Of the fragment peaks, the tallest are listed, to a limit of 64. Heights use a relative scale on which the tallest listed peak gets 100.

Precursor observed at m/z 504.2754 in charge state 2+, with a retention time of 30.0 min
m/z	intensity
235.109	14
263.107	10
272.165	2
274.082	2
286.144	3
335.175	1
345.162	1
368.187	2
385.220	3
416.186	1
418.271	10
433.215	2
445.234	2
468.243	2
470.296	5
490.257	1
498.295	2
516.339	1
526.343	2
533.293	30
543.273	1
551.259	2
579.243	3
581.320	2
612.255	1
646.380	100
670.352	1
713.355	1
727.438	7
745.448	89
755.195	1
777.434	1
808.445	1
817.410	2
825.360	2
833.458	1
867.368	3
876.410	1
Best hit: DFVIDGITK, probability 0.99
Calculated mass: 1006.5335 Da
Share of listed intensity explained: 82%
Bonds covered: 4 of 8
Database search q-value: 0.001
Measured neutral mass: 1006.536 Da
Specificity: one end was not made by the enzyme
Matched peaks: a(2) 235.109 | b(2) 263.107 | y(4) 418.271 | y(5) 533.293 | y(6) 646.380 | y(7)-H2O 727.438 | y(7) 745.448

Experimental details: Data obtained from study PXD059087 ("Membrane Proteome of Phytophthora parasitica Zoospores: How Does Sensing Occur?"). The analysed material came from Phytophthora nicotianae. The peptides come from proteins digested with trypsin. The instrument was timsTOF Pro.